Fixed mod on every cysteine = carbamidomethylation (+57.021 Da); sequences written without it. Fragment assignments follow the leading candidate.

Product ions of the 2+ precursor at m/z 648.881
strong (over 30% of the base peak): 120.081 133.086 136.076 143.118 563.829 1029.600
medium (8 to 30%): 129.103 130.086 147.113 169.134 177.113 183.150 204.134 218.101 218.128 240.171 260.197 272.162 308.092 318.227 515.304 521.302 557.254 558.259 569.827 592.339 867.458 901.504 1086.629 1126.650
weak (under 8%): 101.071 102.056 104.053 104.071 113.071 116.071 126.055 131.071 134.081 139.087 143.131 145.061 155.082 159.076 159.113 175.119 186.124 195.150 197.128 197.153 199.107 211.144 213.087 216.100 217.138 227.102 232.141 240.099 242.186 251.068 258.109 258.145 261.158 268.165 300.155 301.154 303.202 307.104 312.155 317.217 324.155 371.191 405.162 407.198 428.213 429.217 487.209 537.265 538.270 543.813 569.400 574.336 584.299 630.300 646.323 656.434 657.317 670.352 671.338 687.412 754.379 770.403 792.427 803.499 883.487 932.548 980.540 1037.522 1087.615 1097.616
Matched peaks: nothing assigned
Potential peptides: unknown
Precursor neutral mass: 1295.747 Da

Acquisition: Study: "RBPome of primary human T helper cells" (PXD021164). This one is from Homo sapiens. The sample: material: CD4+ T helper cells (TH0 culture); treatment: UV crosslinking; extract: oligo-dT RNA interactome capture eluate, RNase treated. The sample was digested using trypsin. The instrument was Q Exactive HF, and the fragmentation method was HCD.